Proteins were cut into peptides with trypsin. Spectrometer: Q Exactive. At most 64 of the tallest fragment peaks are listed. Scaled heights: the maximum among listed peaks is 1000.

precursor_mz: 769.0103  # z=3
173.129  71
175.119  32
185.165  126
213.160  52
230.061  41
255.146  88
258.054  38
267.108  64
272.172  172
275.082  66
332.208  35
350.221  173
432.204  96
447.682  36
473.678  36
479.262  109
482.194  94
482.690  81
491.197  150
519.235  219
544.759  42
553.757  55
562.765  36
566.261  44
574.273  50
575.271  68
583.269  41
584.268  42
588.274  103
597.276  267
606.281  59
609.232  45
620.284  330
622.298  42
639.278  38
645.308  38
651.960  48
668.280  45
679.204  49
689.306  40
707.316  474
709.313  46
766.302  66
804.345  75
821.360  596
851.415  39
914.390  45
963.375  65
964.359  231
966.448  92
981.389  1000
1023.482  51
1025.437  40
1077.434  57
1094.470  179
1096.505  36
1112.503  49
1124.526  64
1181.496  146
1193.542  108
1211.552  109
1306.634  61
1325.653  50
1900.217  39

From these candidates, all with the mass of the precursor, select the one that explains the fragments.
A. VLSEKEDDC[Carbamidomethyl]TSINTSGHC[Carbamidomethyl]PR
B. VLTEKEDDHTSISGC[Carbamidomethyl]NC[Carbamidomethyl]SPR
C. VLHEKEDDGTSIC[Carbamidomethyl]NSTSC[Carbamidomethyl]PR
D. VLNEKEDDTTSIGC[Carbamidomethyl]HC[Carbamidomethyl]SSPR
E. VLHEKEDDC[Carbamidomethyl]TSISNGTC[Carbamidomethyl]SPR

Choice C (VLHEKEDDGTSIC[Carbamidomethyl]NSTSC[Carbamidomethyl]PR). b and y ions with a match: 5 for A, 4 for B, 20 for C, 3 for D and 9 for E.

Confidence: 0.99
Explained peaks: y1 at 175.119, a2 at 185.165, b2 at 213.160, y2-NH3 at 255.146, internal HE at 267.108, y2 at 272.172, internal C[Carbamidomethyl]N at 275.082, b3-H2O at 332.208, b3 at 350.221, y3 at 432.204, b4 at 479.262, y8-H2O²⁺ at 482.194, y8-NH3²⁺ at 482.690, y8²⁺ at 491.197, y4 at 519.235, b10-H2O²⁺ at 553.757, b10²⁺ at 562.765, b11-H2O²⁺ at 597.276, b11²⁺ at 606.281, y5 at 620.284, y6-H2O at 689.306, y6 at 707.316, y7 at 821.360, y8-H2O at 963.375, y8-NH3 at 964.359, b8 at 966.448, y8 at 981.389, b9 at 1023.482, y9-NH3 at 1077.434, y9 at 1094.470, b10 at 1124.526, y10 at 1181.496, b11-H2O at 1193.542, b11 at 1211.552, b12-H2O at 1306.634